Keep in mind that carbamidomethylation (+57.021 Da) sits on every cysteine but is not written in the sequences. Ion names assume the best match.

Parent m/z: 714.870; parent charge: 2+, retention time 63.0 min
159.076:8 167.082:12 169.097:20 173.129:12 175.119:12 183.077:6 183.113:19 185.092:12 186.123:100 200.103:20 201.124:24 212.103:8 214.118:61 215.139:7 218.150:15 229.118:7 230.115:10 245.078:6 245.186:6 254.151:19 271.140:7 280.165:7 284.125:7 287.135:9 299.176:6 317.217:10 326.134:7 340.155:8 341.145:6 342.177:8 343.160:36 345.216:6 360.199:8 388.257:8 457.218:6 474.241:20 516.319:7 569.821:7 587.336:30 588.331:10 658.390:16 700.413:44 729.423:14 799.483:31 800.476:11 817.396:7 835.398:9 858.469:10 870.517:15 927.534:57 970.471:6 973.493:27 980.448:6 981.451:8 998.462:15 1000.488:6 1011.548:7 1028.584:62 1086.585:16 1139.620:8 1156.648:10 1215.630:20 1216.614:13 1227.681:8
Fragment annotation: 218.15 y2+, 317.22 y3+, 388.26 y4+, 516.32 y5+, 658.39 y7+, 729.42 y8+, 858.47 y9+, 973.49 y10+, 1086.59 y11+, 1215.63 y12+, 214.12 b2+, 343.16 b3+, 201.12 y2-NH3+, 326.13 b3-NH3+, 186.12 a2+, 271.14 int. AAQ, 342.18 int. AAAQ
Match: NVELDEAAAQAVAK, 99%
Molecular formula: C60H101N17O23
Intensity explained: 38%
Protein's organism: Cupriavidus metallidurans
Observed mass: 1427.725 Da
Cleavage: one end was not made by the enzyme

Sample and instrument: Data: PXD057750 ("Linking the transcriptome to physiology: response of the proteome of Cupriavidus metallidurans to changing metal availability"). The sample analysed here came from Cupriavidus metallidurans CH34. The sample: medium: Tris-buffered mineral salt medium with sodium gluconate. For digestion, trypsin was used. Acquisition: HCD on Orbitrap Exploris 480.